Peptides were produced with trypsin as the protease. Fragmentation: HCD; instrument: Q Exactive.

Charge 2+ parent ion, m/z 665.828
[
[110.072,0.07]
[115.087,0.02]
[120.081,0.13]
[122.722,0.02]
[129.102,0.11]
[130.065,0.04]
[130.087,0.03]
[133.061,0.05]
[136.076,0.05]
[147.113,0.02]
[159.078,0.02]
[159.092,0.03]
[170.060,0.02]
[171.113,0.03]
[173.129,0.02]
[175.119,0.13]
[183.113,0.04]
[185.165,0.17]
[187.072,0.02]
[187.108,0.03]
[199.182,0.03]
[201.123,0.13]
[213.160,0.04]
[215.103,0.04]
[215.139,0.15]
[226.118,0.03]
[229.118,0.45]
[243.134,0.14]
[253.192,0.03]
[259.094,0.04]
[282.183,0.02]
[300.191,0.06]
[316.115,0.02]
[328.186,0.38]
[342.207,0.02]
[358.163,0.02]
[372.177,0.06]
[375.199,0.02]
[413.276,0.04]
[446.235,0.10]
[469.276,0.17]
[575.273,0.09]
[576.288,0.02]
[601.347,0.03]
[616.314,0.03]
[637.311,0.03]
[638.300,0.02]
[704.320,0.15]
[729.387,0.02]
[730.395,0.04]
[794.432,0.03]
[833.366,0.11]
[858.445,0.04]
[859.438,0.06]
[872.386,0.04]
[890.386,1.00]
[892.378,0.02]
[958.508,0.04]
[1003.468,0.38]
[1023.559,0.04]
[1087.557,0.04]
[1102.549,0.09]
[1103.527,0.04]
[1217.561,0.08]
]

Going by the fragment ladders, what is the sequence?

The precursor has m/z 665.828 and charge 2+, which gives a neutral mass of 1329.641 Da.

y-ion series, C-terminus onward, starting at 19.018 (water plus a proton):
y1 175.119: +156.101 = R
y3 375.199: +200.080 = maybe A + E, or C + P; order not shown
y4 446.235: +71.036 = A
y5 575.273: +129.038 = E
y6 704.320: +129.047 = E
y7 833.366: +129.046 = E
y8 890.386: +57.020 = G
y9 1003.468: +113.082 = L/I
y11 1217.561: +214.093 = maybe D + V; order not shown
Last y ion to MH+: 113.09 = L/I

b series from the N-terminal end, starting value H+ (1.007):
b2 229.118: +228.111 = maybe D + L/I, or E + V, or M + P; order not shown
b3 328.186: +99.068 = V

Across the two ladders, b 229.118 to the complement of y 1217.561: 115.02 = D

What the steps support is LDVLGEEEA(200.080 Da)R; they leave the rest open. Leu and Ile weigh the same, so both are written L.

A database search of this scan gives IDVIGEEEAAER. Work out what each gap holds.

- AE: calculated 200.080, observed 200.080
Total: 1329.641 Da calculated, 1329.641 Da from the precursor.

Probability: 0.99
Fragment assignments:
mz,ion
159.078,GE-CO internal
171.113,IG internal
175.119,y1
185.165,VI-CO internal
187.072,GE internal
187.108,DV-CO internal
201.123,a2
213.160,VI internal
215.103,DV internal
229.118,b2
259.094,EE internal
300.191,a3
316.115,GEE internal
328.186,b3
375.199,y3
446.235,y4
575.273,y5
704.320,y6
833.366,y7
890.386,y8
1003.468,y9
1217.561,y11